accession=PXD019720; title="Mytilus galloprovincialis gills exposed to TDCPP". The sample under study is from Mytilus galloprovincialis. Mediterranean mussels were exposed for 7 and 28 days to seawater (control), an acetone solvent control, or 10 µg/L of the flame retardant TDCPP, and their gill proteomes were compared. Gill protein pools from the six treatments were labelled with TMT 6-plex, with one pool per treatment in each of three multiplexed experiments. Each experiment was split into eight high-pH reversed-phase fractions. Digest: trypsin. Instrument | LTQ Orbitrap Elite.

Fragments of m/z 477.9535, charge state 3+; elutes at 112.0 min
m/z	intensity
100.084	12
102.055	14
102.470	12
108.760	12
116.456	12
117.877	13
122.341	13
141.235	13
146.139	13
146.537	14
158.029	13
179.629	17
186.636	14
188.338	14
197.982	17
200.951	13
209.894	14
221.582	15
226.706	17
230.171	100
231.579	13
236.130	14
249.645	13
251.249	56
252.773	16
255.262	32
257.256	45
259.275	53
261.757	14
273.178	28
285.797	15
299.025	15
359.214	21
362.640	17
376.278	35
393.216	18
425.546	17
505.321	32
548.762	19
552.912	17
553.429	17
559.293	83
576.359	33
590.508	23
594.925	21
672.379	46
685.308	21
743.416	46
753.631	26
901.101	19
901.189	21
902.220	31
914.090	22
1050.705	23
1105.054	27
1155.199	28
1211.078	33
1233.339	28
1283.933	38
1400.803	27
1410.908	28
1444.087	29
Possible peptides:
* (+229.16)-EEAIALAEK(+229.16): 0.99
Mods: a TMT 6/10/11-plex tag on the N-terminus and a TMT 6/10/11-plex tag on K9
Molecular formula: C58[13C]8H112N12[15N]2O20
Calculated mass: 1430.8386 Da
Mass error: +0.0 ppm
Share of listed intensity explained: 27%
Source protein: Elongation factor 2 (MGAL_10B026869, A0A8B6EYD8)
Residues: 294-302
Species: Mytilus galloprovincialis
Observed mass: 1430.839 Da
Peaks accounted for:
y1 376.278
y2 505.321
y3 576.359
b1 359.214
b3 559.293
b4 672.379
b5 743.416
immonium E 102.055
whole tag 230.171